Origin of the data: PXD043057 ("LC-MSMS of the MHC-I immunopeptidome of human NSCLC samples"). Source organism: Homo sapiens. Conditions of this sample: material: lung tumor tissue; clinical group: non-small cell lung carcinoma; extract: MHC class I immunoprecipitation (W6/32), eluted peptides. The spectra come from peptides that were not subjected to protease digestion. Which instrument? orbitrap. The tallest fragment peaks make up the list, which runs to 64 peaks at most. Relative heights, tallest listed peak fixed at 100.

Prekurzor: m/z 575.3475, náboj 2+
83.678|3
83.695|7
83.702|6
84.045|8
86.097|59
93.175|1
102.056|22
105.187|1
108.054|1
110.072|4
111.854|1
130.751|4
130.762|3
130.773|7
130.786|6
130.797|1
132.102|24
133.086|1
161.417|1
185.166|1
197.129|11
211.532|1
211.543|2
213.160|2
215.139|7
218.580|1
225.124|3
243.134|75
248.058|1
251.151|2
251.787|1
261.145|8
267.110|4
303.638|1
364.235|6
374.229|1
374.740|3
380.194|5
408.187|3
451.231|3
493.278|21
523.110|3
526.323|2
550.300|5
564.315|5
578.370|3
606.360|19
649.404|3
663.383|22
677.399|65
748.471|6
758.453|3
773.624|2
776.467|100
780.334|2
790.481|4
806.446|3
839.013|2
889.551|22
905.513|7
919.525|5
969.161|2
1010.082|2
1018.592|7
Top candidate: ILHEIAVLEL
Conf.: high
Also possible: IIHEIAVLEL [very low]
Modified residues: none | Chemical formula: C54H92N12O15 | Share of listed intensity explained: 78% | Bond coverage: 7 of 9 | Observed mass: 1148.680 Da | Residues whose order the peaks leave open: I1-H3
Peak labels (first sequence):
mz,ion
132.10,y1
261.15,y2
374.23,y3
364.24,b3
493.28,b4
606.36,b5
677.40,b6
776.47,b7
889.55,b8
1018.59,b9
243.13,y2-H2O
526.32,y5-H2O
905.51,y8-H2O
758.45,b7-H2O
578.37,a5
649.40,a6
748.47,a7
185.17,int(VL-CO)
213.16,int(VL)
251.15,int(LH)
267.11,int(HE)
380.19,int(LHE)
451.23,int(HEIA)
84.05,immonium E-H2O
86.10,immonium L/I
102.06,immonium E
110.07,immonium H